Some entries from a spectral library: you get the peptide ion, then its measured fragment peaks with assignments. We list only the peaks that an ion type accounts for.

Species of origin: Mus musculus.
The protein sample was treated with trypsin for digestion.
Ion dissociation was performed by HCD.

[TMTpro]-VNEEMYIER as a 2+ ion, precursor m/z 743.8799
136.076	39	Y immonium
158.092	15	y1-NH3
175.119	100	y1
287.135	11	y2-NH3
304.162	8	y2
305.214	15	tag ion
373.136	9	internal-NEE
376.287	13	a1
400.218	7	y3-NH3
404.282	30	b1
417.245	7	y3
518.327	10	b2
580.309	12	y4
619.372	6	a3
647.368	18	b3
711.348	49	y5
734.872	11	precursor-H2O++
735.371	18	precursor-NH3++
776.410	49	b4
840.391	26	y6
907.451	54	b5
969.432	8	y7
1042.520	6	a6
1066.447	11	y8-NH3
1070.513	41	b6
1083.476	56	y8
1183.604	15	b7
1312.639	33	b8
Certainty: 99%

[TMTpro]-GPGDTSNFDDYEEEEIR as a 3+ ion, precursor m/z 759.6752
120.081	92	F immonium
136.076	45	Y immonium
158.092	6	y1-NH3
175.119	37	y1
202.082	10	internal-SN
234.124	11	internal-NF-CO
235.108	5	internal-FD-CO
241.082	8	internal-EE-H2O
259.092	9	internal-EE
262.119	5	internal-NF
263.103	7	internal-FD
270.108	6	internal-PGD
271.176	5	y2-NH3
288.203	35	y2
293.113	6	internal-YE
305.214	5	tag ion
362.236	56	b1
378.129	9	internal-FDD
417.245	16	y3
516.310	33	b3
546.288	25	y4
631.337	100	b4
657.320	8	y5-H2O
675.330	51	y5
714.374	14	b5-H2O
732.384	47	b5
786.362	13	y6-H2O
791.421	5	a6
801.406	27	b6-H2O
804.373	64	y6
819.417	33	b6
905.464	5	a7
915.449	7	b7-H2O
916.441	4	b7-NH3
933.460	55	b7
967.436	61	y7
1064.452	5	y8-H2O
1080.528	5	b8
1082.463	62	y8
1179.476	11	y9-H2O
1195.555	5	b9
1197.489	94	y9
1293.558	8	b10-NH3
1310.583	14	b10
1344.560	30	y10
1441.581	6	y11-NH3
1458.604	13	y11
Certainty: 99%

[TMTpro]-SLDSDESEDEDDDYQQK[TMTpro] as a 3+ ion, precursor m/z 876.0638
136.075	56	Y immonium
185.055	7	internal-DS-H2O
199.071	9	internal-ES-H2O
203.066	9	internal-DS
217.082	17	internal-ES
227.066	10	internal-DE-H2O
231.061	8	internal-DD
245.076	26	internal-DE
292.129	9	internal-YQ
305.213	10	tag ion
314.098	7	internal-SDE-H2O
332.108	13	internal-SDE
342.093	8	internal-DED-H2O
346.087	12	internal-DDD
360.103	7	internal-DED
392.245	14	b1
451.320	100	y1
461.150	5	internal-DESE
475.130	7	internal-DEDD
505.330	17	b2
561.368	9	y2-H2O
562.351	35	y2-NH3
579.378	85	y2
620.357	46	b3
689.426	9	y3-H2O
690.410	39	y3-NH3
707.388	18	b4
707.437	39	y3
804.406	5	b5-H2O
822.415	59	b5
853.472	4	y4-NH3
870.500	17	y4
923.462	8	a6
951.458	69	b6
985.528	10	y5
1020.480	15	b7-H2O
1038.490	27	b7
1100.554	10	y6
1139.545	5	a8
1149.523	13	b8-H2O
1167.532	38	b8
1215.579	10	y7
1282.560	32	b9
1411.602	15	b10
1526.631	10	b11
1641.657	9	b12
1738.679	5	b13-H2O
1739.671	7	b13-H2O 13C
1756.681	27	b13
1919.744	6	b14
1920.753	8	b14 13C
Certainty: 99%

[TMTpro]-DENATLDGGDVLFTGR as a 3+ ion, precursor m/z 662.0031
120.081	3	F immonium
155.081	2	internal-AT-H2O
158.092	4	y1-NH3
173.056	3	internal-DG
173.092	2	internal-AT
175.119	8	y1
187.144	14	internal-TL-CO
215.114	3	y2-NH3
215.139	4	internal-TL
229.118	5	internal-LD
230.077	6	internal-DGG
232.140	8	y2
316.161	4	y3-NH3
330.166	6	internal-TLD
333.188	14	y3
345.104	12	internal-DGGD
420.241	17	b1
463.230	2	y4-NH3
480.256	37	y4
549.284	19	b2
593.340	47	y5
635.332	4	a3
692.408	35	y6
706.369	10	a4
734.364	59	b4
807.435	16	y7
817.401	53	b5-H2O
835.411	45	b5
864.457	20	y8
921.478	74	y9
930.485	3	b6-H2O
948.496	11	b6
1018.494	9	y10-H2O
1036.504	100	y10
1063.522	5	b7
1131.577	5	y11-H2O
1149.588	29	y11
1250.639	8	y12
1274.584	3	b10-H2O
1292.595	11	b10
Certainty: 99%